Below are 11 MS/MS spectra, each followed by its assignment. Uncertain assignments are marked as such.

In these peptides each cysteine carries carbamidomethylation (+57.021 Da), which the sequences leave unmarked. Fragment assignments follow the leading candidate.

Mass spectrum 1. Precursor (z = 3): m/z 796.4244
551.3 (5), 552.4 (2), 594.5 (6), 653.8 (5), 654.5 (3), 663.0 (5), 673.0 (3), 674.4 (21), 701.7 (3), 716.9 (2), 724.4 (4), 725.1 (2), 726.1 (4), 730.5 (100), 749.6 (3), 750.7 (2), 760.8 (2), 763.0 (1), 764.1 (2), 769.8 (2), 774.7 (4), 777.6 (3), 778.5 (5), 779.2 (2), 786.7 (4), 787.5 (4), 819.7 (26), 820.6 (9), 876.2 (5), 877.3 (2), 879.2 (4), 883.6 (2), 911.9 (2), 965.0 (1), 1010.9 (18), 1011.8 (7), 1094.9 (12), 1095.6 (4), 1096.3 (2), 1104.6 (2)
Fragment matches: 673.0 [y12++], 819.7 [y15++ +PPV], 876.2 [y16++ +I], 1010.9 [y19++ +PTA], 674.4 [y19+++], 1094.9 [y21++ +PA], 749.6 [b8], 663.0 [b14++], 730.5 [y21+++ or y6-H2O], 750.7 [b8 13C]
Peptide: VVPAPTAIPPVPGQPGCYTHSLK isolated at M+1 (uncertain, 45%)

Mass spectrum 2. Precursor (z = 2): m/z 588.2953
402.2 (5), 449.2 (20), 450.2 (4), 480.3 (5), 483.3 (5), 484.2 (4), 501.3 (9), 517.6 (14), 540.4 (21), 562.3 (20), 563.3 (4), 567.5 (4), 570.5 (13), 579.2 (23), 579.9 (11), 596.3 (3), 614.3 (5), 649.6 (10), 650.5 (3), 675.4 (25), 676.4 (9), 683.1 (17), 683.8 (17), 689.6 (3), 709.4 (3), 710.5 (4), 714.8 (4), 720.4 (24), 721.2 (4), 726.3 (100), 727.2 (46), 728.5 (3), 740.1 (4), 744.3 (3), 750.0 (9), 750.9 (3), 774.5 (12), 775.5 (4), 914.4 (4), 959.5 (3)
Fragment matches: 449.2 [y3 +NCR], 562.3 [y4 +I], 675.4 [y5 +L], 774.5 [y6 +V], 959.5 [y8 +GQ], 480.3 [y8++], 402.2 [b4], 501.3 [b5 +V], 614.3 [b6 +L], 483.3 [b5-H2O], 596.3 [b6-H2O], 709.4 [b7-H2O], 710.5 [b7-NH3], 579.2 [precursor-H2O++], 450.2 [y3 13C], 563.3 [y4 13C], 676.4 [y5 13C], 775.5 [y6 13C]
Peptide: TN(deam)GQVLINCR (secure, 98%)
Monoisotopic mass: 1174.5765 Da | Precursor mass error: -0.3 ppm | Bonds covered: 5 of 9 | Protein: Small nuclear ribonucleoprotein Sm D2 (CHLRE_10g453450v5, A8I074)

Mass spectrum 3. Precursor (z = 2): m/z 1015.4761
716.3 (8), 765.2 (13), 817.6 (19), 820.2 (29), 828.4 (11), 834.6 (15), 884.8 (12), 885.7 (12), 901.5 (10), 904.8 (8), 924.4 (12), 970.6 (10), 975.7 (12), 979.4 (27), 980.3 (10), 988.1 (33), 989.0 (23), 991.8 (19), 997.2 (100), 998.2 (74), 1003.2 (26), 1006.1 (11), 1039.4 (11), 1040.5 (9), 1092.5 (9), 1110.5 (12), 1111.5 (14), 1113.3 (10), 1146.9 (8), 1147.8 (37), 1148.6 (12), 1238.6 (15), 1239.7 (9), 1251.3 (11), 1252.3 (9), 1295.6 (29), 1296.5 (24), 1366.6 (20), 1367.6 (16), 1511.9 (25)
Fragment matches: 924.4 [y6], 1039.4 [y7 +D], 1110.5 [y8 +A], 1238.6 [y10 +GA], 1295.6 [y11 +G], 1366.6 [y12 +A], 828.4 [y15++ +GTM], 884.8 [y16++ +L], 716.3 [b7-H2O], 901.5 [b10-H2O], 1006.1 [precursor-H2O++], 1040.5 [y7 13C], 1239.7 [y10 13C], 1296.5 [y11 13C], 1367.6 [y12 13C]
Peptide: FLLGTMAGGAADCQFWQR isolated at M+1 (probable, 90%)
Monoisotopic mass: 2027.9346 Da | Bonds covered: 8 of 17 | Protein: Proteasome subunit beta (CHLRE_10g461950v5, A8I1A7)

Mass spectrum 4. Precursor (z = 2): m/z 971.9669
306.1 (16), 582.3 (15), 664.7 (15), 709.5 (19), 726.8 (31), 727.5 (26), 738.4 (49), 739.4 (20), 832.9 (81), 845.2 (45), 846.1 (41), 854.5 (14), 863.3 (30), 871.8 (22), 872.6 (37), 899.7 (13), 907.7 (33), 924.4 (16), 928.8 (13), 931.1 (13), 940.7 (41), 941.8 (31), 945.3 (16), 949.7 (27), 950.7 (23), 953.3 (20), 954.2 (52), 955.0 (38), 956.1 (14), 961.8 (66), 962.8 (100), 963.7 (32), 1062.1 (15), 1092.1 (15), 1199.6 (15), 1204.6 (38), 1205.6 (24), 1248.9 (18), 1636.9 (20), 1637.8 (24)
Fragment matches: 306.1 [y2 +MR], 582.3 [y4 +FE], 738.4 [y5 +R], 871.8 [y15++], 907.7 [y16++ +A], 727.5 [b8], 1204.6 [b12], 1636.9 [b15 +RFE], 709.5 [b8-H2O], 924.4 [b10-H2O], 962.8 [precursor-H2O++], 739.4 [y5 13C], 1205.6 [b12 13C], 1637.8 [b15 13C]
Peptide: KAPSGQGTNTFDRFEMR isolated at M+1 (probable, 90%)
Monoisotopic mass: 1940.9163 Da | Bonds covered: 6 of 16 | Protein: Small ribosomal subunit protein uS10 domain-containing protein (CHLRE_16g660150v5, A0A2K3CTK0)

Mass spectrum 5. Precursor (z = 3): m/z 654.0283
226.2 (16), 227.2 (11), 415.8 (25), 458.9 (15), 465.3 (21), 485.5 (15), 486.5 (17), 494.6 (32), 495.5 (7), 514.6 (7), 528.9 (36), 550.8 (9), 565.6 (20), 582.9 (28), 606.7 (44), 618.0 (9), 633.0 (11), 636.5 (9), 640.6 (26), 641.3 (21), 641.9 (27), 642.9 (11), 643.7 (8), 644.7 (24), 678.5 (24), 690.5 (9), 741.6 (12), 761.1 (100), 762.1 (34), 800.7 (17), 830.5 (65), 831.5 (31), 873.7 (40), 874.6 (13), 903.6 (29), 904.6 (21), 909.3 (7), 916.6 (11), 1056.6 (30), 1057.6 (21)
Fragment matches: 830.5 [y10], 415.8 [y10++], 1056.6 [y12 +PE], 528.9 [y12++], 641.3 [y14++ +PK], 761.1 [y17++ +PAA], 873.7 [y19++ +PK], 582.9 [y19+++], 909.3 [y20++ +A], 606.7 [y20+++], 678.5 [b8], 903.6 [b10 +PK], 565.6 [b12++ +PE], 514.6 [b17+++], 640.6 [b14-H2O++], 831.5 [y10 13C], 904.6 [b10 13C], 1057.6 [y12 13C]
Peptide: AAAPKPAAPKPEPAAATSAGGK isolated at M+1 (probable, 90%)
Monoisotopic mass: 1958.0585 Da | Bonds covered: 7 of 21 | Protein: RRM domain-containing protein (CHLRE_10g466450v5, A0A2K3DC97)

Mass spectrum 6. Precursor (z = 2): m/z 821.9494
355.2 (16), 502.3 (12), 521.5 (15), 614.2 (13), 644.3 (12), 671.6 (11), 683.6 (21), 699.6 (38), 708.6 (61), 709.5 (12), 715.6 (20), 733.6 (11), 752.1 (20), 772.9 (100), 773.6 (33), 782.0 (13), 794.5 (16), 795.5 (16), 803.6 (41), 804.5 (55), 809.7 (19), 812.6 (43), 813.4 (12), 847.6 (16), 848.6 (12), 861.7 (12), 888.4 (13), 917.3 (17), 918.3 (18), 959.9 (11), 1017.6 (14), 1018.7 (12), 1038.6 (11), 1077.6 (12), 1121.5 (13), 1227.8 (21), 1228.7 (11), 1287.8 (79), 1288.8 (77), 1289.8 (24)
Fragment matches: 502.3 [y4], 861.7 [y7 +EMV], 1077.6 [y9 +SE], 1287.8 [y11 +PL], 644.3 [y11++], 708.6 [y12++ +Q], 355.2 [b3 +LIQ], 812.6 [precursor-H2O++], 1288.8 [y11 13C]
Peptide: LIQPLSEEMVNQIK isolated at M+1 (favoured, 70%)

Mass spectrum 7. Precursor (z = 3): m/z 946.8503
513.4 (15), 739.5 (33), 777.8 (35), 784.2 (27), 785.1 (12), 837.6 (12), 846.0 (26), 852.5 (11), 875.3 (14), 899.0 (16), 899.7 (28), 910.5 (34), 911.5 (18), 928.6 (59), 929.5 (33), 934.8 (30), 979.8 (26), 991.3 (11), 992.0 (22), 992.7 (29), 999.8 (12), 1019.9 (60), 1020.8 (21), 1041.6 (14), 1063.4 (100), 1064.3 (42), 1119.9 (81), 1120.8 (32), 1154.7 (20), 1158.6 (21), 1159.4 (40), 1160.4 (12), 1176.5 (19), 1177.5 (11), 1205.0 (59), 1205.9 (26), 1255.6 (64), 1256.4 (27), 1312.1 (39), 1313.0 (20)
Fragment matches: 899.0 [y17++], 991.3 [y19++ +LA], 1063.4 [y21++ +SG], 1176.5 [y23++ +LI], 1205.0 [y24++ +G], 1255.6 [y25++ +T], 1312.1 [y26++ +L], 1041.6 [b11], 992.0 [b20++], 777.8 [y14++ or b16++], 934.8 [y18++ or b19++], 1019.9 [y20++ or b21++], 1119.9 [y22++ or b23++]
Peptide: SQLTGLISGLAGADLRPMSLGLSHSLSR isolated at M+1 (probable, 90%)
Monoisotopic mass: 2836.5229 Da | Bonds covered: 8 of 27 | Protein: Nop domain-containing protein (CHLRE_10g441400v5, A0A2K3DAI9)

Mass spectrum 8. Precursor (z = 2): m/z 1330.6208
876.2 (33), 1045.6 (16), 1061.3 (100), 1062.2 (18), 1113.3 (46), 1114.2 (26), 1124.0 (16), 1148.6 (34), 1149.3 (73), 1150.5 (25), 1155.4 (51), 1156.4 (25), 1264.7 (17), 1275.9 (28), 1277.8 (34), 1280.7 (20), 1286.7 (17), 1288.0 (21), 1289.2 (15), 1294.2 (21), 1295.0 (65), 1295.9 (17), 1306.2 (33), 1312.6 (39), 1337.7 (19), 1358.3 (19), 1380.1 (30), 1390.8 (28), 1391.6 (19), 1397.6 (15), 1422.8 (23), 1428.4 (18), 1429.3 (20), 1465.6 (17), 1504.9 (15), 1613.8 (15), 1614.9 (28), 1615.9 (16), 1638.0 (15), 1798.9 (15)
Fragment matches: 1264.7 [y10], 1613.8 [y13 +SFD], 1148.6 [y19++], 1045.6 [b9]
Peptide: YAQHFVDALSFDENPVEYLMNR isolated at M+2 (uncertain, 60%)

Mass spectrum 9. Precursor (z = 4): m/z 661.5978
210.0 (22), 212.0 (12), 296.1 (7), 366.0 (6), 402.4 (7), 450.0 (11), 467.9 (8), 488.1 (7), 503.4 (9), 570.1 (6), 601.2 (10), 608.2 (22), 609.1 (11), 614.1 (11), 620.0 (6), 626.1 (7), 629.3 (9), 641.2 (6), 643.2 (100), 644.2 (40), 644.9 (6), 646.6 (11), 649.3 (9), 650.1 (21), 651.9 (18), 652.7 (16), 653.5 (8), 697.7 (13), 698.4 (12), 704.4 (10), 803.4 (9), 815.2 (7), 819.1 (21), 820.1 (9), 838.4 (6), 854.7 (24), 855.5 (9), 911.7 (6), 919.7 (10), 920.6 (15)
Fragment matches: 488.1 [y4], 601.2 [y5 +L], 366.0 [y6++ +E], 620.0 [y10++], 697.7 [y11++ +R], 819.1 [y13++ +NQ], 704.4 [b6], 803.4 [b7 +V], 402.4 [b7++], 467.9 [b8++ +M], 503.4 [b9++ +A], 815.2 [b14++], 854.7 [y14++ or b15-H2O++]
Peptide: KDVPTYVMANQRPQPWELLPMK isolated at M+2 (secure, 98%)
Monoisotopic mass: 2640.3556 Da | Bonds covered: 10 of 21 | Protein: Uncharacterized protein (CHLRE_17g696550v5, A0A2K3CNM3)

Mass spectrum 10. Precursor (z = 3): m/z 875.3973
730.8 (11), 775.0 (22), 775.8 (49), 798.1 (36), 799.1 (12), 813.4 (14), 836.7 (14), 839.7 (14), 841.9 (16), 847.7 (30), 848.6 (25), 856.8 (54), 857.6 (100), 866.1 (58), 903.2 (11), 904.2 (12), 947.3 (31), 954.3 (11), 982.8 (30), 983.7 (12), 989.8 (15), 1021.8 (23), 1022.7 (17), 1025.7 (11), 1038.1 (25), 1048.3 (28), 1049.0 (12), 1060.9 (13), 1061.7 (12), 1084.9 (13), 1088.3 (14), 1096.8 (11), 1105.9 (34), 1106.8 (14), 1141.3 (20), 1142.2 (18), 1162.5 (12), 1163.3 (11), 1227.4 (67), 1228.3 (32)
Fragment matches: 798.1 [y15++], 847.7 [y16++ +V], 947.3 [y18++ +AQ], 982.8 [y19++ +A], 1048.3 [y20++ +M], 1105.9 [y21++ +D], 1141.3 [y22++ +A], 1227.4 [y24++ +GD]
Peptide: VAGDADMAAQVGAGNSGYFDLVDHDK isolated at M+1 (favoured, 80%); alternatively VAGDADMAAQVGAGN(deam)SGYFDLVDHDK (outside chance, 5%)
The 1 Da shift has two readings: isotope or deamidation.
Protein: ubiquitinyl hydrolase 1 (CHLRE_07g336200v5, A0A2K3DKA3)

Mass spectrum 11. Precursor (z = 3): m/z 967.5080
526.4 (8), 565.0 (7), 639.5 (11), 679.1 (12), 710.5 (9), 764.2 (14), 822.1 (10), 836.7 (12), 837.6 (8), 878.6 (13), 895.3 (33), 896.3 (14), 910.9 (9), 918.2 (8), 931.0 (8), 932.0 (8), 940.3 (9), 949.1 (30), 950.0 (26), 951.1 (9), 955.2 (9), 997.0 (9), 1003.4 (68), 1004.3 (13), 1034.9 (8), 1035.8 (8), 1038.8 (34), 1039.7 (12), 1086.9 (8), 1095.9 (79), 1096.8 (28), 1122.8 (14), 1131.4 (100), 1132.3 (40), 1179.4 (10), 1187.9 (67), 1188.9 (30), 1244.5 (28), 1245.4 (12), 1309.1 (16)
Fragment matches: 565.0 [y10++], 764.2 [y14++], 1003.4 [y18++], 1038.8 [y19++ +A], 1095.9 [y20++ +N], 1131.4 [y21++ +A], 1187.9 [y22++ +L], 1244.5 [y23++ +I], 1309.1 [y24++ +E], 526.4 [b5], 639.5 [b6 +L], 710.5 [b7 +A], 895.3 [y16++ or b9]
Peptide: GLLEILANASEFDGLEVRPGEETALQK isolated at M+1 (uncertain, 55%); alternatively GLLEILANASEFDGLEVRPGEETALQ(deam)K (outside chance, 15%); alternatively GLLEILAN(deam)ASEFDGLEVRPGEETALQK (outside chance, 15%)
The 1 Da shift has two readings: isotope or deamidation.
Protein: Uncharacterized protein (CHLRE_17g744147v5, A0A2K3CS00)

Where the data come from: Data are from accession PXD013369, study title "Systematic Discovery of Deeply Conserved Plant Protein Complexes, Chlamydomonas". The sample analysed here came from Chlamydomonas reinhardtii. Cleaved with trypsin. Fragment masses are of low resolution, good to about 0.5 m/z.